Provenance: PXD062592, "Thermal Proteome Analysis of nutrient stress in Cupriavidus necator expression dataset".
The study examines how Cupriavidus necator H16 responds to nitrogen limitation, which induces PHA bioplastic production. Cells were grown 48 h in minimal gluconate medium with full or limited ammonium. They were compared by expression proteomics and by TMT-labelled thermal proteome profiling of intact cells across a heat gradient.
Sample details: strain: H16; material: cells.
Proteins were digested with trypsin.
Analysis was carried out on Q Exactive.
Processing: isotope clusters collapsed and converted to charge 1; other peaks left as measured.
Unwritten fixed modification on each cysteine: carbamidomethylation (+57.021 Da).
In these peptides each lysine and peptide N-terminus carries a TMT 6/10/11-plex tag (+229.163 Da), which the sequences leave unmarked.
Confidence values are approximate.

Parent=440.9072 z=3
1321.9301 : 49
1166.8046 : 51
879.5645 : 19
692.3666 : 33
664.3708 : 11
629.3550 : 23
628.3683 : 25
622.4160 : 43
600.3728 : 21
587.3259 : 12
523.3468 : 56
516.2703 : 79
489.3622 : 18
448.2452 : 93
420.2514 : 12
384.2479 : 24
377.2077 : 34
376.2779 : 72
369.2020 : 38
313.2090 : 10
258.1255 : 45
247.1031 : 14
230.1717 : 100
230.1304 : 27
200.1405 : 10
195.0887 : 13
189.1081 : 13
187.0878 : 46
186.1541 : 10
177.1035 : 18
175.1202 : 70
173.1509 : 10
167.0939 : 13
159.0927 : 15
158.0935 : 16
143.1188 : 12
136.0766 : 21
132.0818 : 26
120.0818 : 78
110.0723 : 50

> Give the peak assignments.
175.1202 [y1 +R], 369.2020 [y3 +GH], 516.2703 [y4 +F], 629.3550 [y5 +I], 377.2077 [b1 +M[+15.9949]], 448.2452 [b2 +A], 692.3666 [b4 +PF], 158.0935 [y1-NH3], 384.2479 [b2-CH4SO], 628.3683 [b4-CH4SO], 420.2514 [a2], 664.3708 [a4], 110.0723 [Imm-H], 120.0818 [Imm-F], 230.1717 [intact tag]

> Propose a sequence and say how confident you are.
M[+15.9949]APFIFGHR
How sure: 0.99
Other candidates: -